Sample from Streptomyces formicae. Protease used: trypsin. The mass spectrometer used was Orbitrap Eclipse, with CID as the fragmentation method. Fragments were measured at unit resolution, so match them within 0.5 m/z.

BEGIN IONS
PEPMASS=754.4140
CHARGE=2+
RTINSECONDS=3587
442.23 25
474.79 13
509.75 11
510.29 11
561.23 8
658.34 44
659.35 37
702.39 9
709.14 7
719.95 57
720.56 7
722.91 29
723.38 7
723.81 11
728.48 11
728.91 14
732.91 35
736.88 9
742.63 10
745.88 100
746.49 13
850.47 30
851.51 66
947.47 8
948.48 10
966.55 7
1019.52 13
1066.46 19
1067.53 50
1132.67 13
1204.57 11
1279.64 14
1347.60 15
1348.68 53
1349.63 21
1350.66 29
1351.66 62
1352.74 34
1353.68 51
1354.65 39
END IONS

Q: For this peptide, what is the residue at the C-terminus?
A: Arginine (R)

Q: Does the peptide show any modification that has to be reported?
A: Yep: a TMTpro tag on the N-terminus.

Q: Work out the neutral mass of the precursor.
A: (m/z − 1.00728) × 2 = 1506.813 Da.

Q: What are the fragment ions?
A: 442.23 is b1; 509.75 is b7^2; 561.23 is y5; 658.34 is b3; 850.47 is y8; 947.47 is b6; 948.48 is y9-NH3; 1066.46 is y10

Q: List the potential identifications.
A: [TMTpro]-HTDAFAALTTR - 99%

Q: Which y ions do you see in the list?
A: y5, y8 and y10.

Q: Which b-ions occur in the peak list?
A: b1, b3, b6 and b7.

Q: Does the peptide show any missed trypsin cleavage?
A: There are none.

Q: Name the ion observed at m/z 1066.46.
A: The peak at m/z 1066.46 comes from y10, that is, the last 10 residues (TDAFAALTTR), charge 1+.